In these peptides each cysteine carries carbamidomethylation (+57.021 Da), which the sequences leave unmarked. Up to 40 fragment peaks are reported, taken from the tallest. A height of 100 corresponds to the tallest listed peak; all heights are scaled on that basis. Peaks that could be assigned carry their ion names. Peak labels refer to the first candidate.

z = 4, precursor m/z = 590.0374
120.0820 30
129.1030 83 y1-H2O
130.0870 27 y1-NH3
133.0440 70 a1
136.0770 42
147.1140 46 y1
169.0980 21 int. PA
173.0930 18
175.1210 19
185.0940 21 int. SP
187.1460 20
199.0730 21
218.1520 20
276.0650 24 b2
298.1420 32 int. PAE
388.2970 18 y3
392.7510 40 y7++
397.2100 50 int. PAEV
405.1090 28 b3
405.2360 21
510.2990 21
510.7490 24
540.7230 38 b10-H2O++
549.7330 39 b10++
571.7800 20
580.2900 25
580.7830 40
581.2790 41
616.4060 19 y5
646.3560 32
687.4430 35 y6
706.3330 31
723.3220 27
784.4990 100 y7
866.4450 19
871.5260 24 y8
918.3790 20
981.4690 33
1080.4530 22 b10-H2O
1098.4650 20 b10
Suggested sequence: CDELVEHGASVCESPAEVIKK
How sure: fairly confident, 90%
Alternatives: -
PTMs: only the fixed ones
Chemical formula: C98H161N27O36S2
Precursor mass error: +7.0 ppm
Explained intensity: 59%
Cleavages seen: 9 of 20
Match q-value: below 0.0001
Order taken from the database: C1-D2, L4-S10, V11-E13, E17-V18, I19-K20

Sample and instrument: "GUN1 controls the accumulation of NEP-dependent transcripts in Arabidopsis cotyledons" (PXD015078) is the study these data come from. Species sampled: Arabidopsis thaliana. Sample details: strain: Col-0; genotype: wild type; material: seedlings (cotyledons); treatment: lincomycin; time: 6 days after sowing; extract: soluble protein fraction. The sample was digested using trypsin. Instrument for these spectra: Q Exactive.